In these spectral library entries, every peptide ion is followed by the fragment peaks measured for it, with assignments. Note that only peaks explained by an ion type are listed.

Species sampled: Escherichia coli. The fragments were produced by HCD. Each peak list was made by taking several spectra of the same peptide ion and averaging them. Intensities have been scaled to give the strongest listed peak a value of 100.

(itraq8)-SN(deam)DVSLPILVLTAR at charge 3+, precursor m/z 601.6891
158.09:15 (y1-NH3)
175.12:56 (y1)
183.15:100 (int(LP-CO))
185.17:10 (int(LV-CO))
211.15:51 (int(LP))
213.16:11 (int(LV))
221.64:29 (y4-H2O 2+)
305.21:23 (tag ion)
324.23:20 (int(LPI))
330.18:12 (y3-NH3)
347.21:15 (y3)
392.25:19 (b1)
423.30:12 (int(PILV))
442.28:15 (y4-H2O)
460.29:30 (y4)
507.27:39 (b2)
559.36:55 (y5)
560.37:17 (y5 isotope)
604.29:12 (b3-H2O)
622.30:63 (b3)
672.45:86 (y6)
721.37:16 (b4)
785.53:25 (y7)
790.39:69 (b5-H2O)
808.41:38 (b5)
882.59:93 (y8)
903.47:12 (b6-H2O)
921.48:27 (b6)
Est. probability: 0.99

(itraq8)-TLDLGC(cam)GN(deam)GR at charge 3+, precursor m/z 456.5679
133.04:23 (imm(C(cam)))
158.09:29 (y1-NH3)
175.12:85 (y1)
215.12:16 (y2-NH3)
232.14:100 (y2)
305.21:43 (tag ion)
347.17:16 (y3)
404.19:37 (y4)
406.26:28 (b1)
564.22:15 (y5)
621.25:34 (y6)
634.38:67 (b3)
Est. probability: 0.99